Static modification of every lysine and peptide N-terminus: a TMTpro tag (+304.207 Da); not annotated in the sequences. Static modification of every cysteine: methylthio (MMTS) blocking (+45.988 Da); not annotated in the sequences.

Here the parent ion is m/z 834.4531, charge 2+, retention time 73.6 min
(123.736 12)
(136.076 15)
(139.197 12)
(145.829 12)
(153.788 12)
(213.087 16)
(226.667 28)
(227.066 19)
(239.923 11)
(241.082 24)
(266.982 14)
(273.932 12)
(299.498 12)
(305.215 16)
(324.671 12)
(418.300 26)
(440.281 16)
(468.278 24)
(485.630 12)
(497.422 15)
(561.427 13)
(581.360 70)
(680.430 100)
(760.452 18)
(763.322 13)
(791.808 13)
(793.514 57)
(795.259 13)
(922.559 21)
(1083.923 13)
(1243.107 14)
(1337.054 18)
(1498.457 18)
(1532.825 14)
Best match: YIVLEEEDGAIL
Certainty: likely
Other possibilities: none close
Measured neutral mass: 1666.892 Da
Fragment assignments:
136.08 → immonium Y
305.22 → whole tag
440.28 → a1
468.28 → b1
581.36 → b2
680.43 → b3
793.51 → b4
922.56 → b5

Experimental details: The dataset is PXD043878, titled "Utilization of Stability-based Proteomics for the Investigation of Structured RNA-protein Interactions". Organism: Homo sapiens. Digestion: trypsin. Data were collected with HCD fragmentation on Orbitrap Exploris 480.